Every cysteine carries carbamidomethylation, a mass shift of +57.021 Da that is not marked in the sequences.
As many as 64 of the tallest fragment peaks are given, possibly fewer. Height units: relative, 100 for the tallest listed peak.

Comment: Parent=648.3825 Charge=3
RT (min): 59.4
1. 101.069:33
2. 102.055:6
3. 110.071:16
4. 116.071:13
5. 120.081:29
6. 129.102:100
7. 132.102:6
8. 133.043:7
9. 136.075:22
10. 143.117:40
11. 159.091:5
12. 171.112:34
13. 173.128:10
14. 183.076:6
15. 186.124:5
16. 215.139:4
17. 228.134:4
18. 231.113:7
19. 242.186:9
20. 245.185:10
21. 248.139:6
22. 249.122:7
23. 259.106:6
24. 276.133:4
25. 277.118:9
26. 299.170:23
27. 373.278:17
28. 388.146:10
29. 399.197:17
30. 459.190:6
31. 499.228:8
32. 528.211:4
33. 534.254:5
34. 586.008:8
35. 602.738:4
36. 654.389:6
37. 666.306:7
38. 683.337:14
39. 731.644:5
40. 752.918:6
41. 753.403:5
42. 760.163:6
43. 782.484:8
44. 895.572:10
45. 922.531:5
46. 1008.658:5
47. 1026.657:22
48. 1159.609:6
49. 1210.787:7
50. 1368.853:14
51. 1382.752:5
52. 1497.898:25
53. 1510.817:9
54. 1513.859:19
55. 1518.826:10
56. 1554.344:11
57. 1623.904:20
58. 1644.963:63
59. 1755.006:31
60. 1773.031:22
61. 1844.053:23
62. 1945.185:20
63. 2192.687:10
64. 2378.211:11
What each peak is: [(102.06, "immonium E"), (120.08, "immonium F"), (132.10, "y_1+"), (143.12, "a_2+"), (171.11, "b_2+"), (186.12, "internal GK"), (228.13, "internal LN"), (242.19, "internal LK"), (245.19, "y_2+"), (248.14, "internal QF-CO"), (249.12, "internal FE-CO"), (259.11, "internal FE-H2O"), (276.13, "internal QF"), (277.12, "internal FE"), (299.17, "b_3+"), (373.28, "y_3+"), (922.53, "y_17++"), (1026.66, "y_9+"), (1210.79, "y_11+"), (1368.85, "y_13+"), (1497.90, "y_14+"), (1644.96, "y_15+"), (1755.01, "y_16-H2O+"), (1773.03, "y_16+"), (1844.05, "y_17+")]
Matches:
- VAQFEASALGKQLNLKLL 0.99
Modifications: none
Calculated monoisotopic mass: 1942.1251 Da
Explained intensity: 47%
Cleavages seen: 10 of 17
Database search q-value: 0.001
Source protein: Apolipoprotein A-I (APOA1, P15497)
Location: 53-70
Protein's organism: Bos taurus
Precursor neutral mass: 1942.126 Da
Order not shown by the fragments: A6-S7, A8-L9, G10-L15

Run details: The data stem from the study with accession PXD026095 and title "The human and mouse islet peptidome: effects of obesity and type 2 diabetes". The study covers Homo sapiens and Mus musculus. There was no protease digestion in this experiment. These spectra were measured on Q Exactive.